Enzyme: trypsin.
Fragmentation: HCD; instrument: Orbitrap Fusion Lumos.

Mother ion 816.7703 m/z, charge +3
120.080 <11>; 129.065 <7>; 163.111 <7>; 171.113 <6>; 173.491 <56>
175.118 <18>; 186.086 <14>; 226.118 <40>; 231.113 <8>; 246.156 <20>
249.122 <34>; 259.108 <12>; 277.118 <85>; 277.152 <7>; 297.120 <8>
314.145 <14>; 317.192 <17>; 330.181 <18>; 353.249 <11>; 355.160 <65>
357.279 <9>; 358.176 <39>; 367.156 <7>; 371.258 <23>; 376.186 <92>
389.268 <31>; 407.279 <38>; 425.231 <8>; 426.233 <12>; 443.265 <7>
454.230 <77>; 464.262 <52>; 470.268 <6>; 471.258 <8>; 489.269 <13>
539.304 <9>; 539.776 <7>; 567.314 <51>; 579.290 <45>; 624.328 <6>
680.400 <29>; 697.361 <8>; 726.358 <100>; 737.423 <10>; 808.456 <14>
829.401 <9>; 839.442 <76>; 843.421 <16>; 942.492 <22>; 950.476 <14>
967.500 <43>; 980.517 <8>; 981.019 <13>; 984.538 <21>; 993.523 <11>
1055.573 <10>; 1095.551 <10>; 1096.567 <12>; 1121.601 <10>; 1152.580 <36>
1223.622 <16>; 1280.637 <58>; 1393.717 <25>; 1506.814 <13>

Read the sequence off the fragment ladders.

The precursor's neutral mass is 2447.289 Da, given m/z 816.7703 and charge 3+.

y ions, from the C-terminus, starting at water plus a proton (19.018):
y1 175.118: +156.100 = R
y2 246.156: +71.038 = A
y3 317.192: +71.036 = A
y4 464.262: +147.070 = F
y5 579.290: +115.028 = D
y6 726.358: +147.068 = F
y7 839.442: +113.084 = L/I
y8 967.500: +128.058 = Q
y9 1095.551: +128.051 = Q
y10 1152.580: +57.029 = G
y11 1223.622: +71.042 = A
y12 1280.637: +57.015 = G
y13 1393.717: +113.080 = L/I
y14 1506.814: +113.097 = L/I
Going from the last y ion to the whole peptide (MH+): 941.48 = an unread stretch

The b series is read from the N-terminus and starts from a proton (1.007):
b2 277.118: +276.111 = possibly E + F (order not shown)
b3 376.186: +99.068 = V
b4 489.269: +113.083 = L/I
b? 843.421: +354.152 = an unread stretch
b? 942.492: +99.071 = V
b? 1055.573: +113.081 = L/I

These steps get as far as <276.111>VL<354.152>VLLGAGQQLFDFAAR, leaving the gaps open. I and L are not distinguished.

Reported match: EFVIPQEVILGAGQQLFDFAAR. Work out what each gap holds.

Gap 276.111 -> EF (276.111)
Gap 354.152 -> PQE (354.154)
Calculated mass 2447.285 Da; observed 2447.289 Da.

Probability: 99%
Peak identities:
* 120.080 = immonium F
* 129.065 = internal GA
* 171.113 = internal LG
* 175.118 = y1
* 186.086 = internal GQ
* 226.118 = internal PQ
* 246.156 = y2
* 249.122 = a2
* 259.108 = b2-18
* 277.118 = b2
* 314.145 = internal GQQ
* 317.192 = y3
* 355.160 = internal PQE
* 358.176 = b3-18
* 376.186 = b3
* 454.230 = internal PQEV
* 464.262 = y4
* 471.258 = b4-18
* 489.269 = b4
* 539.776 = y9-17(2+)
* 567.314 = internal PQEVI
* 579.290 = y5
* 680.400 = internal PQEVIL
* 697.361 = y13(2+)
* 726.358 = y6
* 839.442 = y7
* 843.421 = b7
* 942.492 = b8
* 950.476 = y8-17
* 967.500 = y8
* 980.517 = y18(2+)
* 981.019 = y18(2+) M+1
* 1055.573 = b9
* 1095.551 = y9
* 1152.580 = y10
* 1223.622 = y11
* 1280.637 = y12
* 1393.717 = y13
* 1506.814 = y14